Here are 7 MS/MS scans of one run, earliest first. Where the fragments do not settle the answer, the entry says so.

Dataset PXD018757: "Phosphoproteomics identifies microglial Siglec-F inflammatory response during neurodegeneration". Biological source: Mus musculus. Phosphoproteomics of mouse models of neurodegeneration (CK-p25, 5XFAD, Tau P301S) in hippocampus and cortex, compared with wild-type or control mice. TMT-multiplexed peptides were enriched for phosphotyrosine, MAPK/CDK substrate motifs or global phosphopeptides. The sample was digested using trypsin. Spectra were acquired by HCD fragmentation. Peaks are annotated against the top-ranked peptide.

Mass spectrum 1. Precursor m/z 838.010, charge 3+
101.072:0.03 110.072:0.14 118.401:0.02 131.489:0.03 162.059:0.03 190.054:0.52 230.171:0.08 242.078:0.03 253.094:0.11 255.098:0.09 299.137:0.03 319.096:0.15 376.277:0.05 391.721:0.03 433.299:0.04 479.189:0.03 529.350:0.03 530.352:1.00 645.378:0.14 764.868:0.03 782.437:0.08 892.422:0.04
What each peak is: b1 at 190.054; immonium H at 110.072; tag ion at 230.171; y1 at 376.277; y2 at 433.299; a1 at 162.059
Rank 1: (ac)-M(ox)DSHC(cam)EC(cam)AAETPAAEPPS(ph)GK(tmt)
Reliability: 0.15
Alternatives: (ac)-M(ox)DSHC(cam)EC(cam)AAET(ph)PAAEPPSGK(tmt) - 0.10
The fragments leave the site open.

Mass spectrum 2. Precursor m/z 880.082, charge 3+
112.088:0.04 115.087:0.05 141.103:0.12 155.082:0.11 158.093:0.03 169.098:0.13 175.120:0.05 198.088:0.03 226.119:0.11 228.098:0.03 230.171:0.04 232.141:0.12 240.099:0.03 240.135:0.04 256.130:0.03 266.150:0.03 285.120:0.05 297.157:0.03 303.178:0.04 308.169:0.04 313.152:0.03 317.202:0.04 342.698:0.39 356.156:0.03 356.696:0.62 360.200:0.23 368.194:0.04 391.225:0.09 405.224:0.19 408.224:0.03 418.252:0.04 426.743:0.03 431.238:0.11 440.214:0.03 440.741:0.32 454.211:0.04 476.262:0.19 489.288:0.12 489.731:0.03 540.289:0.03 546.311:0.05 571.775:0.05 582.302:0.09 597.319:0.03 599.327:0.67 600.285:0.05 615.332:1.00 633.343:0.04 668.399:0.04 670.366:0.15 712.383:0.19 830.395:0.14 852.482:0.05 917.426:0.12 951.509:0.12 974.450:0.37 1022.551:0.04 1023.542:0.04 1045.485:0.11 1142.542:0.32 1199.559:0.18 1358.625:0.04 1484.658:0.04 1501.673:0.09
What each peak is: b3 at 615.332; b4 at 712.383; y1 at 175.120; immonium R-NH3 at 112.088; tag ion at 230.171; b3-H2O at 597.319; y1-NH3 at 158.093
Rank 1: (tmt)-QQEPS(ph)QQEEC(cam)RRQDELIR
Reliability: 0.55
Alternatives: none close

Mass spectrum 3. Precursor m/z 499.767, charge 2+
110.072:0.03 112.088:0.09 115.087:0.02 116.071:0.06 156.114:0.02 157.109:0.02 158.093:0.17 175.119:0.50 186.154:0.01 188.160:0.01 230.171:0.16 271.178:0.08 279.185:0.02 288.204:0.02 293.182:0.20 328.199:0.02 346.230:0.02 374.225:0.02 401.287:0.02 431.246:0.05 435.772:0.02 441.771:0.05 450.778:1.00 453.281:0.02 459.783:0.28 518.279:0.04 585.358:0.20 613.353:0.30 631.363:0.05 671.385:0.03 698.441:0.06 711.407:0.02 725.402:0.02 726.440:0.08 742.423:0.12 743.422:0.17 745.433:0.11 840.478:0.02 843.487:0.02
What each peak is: prec-H3PO4++ at 450.778; y1 at 175.119; b5-H3PO4 at 613.353; y1-NH3 at 158.093; tag ion at 230.171; immonium R-NH3 at 112.088; b6-H3PO4 at 726.440; y2-NH3 at 271.178; b3 at 431.246; y3 at 401.287; b2 at 374.225; a2 at 346.230; y2 at 288.204; y1-H2O at 157.109
Rank 1: (tmt)-GSGS(ph)LLR
Reliability: 0.75
Alternatives: none close

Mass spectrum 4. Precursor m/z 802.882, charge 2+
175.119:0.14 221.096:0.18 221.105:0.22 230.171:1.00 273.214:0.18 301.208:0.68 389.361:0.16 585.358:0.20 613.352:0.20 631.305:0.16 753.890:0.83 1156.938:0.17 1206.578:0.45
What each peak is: tag ion at 230.171; prec-H3PO4++ at 753.890; b1 at 301.208; y11-H3PO4 at 1206.578; b4 at 613.352; a4 at 585.358; a1 at 273.214; y5 at 631.305; y1 at 175.119
Rank 1: (tmt)-APSQPPS(ph)PTEER
Reliability: 0.90
Alternatives: none close

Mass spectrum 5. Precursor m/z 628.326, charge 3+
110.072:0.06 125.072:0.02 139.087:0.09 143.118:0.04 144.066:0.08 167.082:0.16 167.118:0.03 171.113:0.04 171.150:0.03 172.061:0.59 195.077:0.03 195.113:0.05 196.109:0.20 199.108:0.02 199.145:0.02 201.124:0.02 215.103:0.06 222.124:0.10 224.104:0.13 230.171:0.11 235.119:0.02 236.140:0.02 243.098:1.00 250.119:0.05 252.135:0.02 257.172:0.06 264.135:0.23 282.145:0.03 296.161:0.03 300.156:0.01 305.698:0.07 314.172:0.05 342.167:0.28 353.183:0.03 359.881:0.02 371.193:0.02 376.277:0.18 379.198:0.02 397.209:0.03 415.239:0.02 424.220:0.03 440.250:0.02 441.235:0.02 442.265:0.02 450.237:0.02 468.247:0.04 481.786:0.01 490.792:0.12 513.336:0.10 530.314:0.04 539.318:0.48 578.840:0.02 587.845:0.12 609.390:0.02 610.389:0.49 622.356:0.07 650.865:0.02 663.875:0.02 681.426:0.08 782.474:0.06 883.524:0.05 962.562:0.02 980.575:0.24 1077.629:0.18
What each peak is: -
Rank 1: unassigned

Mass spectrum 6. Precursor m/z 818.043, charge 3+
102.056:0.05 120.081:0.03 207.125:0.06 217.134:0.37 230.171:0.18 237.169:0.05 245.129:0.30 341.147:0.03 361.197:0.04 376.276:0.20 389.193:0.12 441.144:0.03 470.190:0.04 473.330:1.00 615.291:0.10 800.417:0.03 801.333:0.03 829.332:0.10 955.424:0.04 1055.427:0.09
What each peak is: -
Rank 1: no reliable match

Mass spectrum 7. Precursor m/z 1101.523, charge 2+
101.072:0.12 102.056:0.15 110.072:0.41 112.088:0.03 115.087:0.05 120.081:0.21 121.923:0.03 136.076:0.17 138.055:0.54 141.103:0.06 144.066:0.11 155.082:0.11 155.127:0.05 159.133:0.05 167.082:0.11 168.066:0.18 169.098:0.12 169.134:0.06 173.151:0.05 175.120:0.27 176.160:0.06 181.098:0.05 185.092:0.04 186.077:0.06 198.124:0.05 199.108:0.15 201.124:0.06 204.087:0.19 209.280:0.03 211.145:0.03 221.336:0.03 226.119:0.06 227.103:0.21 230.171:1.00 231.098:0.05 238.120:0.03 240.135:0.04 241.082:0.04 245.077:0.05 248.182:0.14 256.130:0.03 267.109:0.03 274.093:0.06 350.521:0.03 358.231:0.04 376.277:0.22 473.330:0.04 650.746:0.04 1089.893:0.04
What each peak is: -
Rank 1: unknown